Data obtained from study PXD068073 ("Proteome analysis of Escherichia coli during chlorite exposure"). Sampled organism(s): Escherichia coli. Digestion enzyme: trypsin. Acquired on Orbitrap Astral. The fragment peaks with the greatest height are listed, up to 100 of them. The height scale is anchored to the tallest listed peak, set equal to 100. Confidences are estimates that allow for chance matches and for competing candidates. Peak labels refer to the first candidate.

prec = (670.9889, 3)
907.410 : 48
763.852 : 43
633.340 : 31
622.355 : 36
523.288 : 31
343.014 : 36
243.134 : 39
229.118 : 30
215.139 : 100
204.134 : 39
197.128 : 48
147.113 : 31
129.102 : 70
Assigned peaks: 129.102 [y1-18], 147.113 [y1], 215.139 [a2], 243.134 [b2], 633.340 [y6], 763.852 [y13^2]
Best hit: EIELEDKFENMGAQMVK
Estimated probability: 0.90
Mods: none; Source protein: Chaperonin GroEL (groEL, P0A6F7)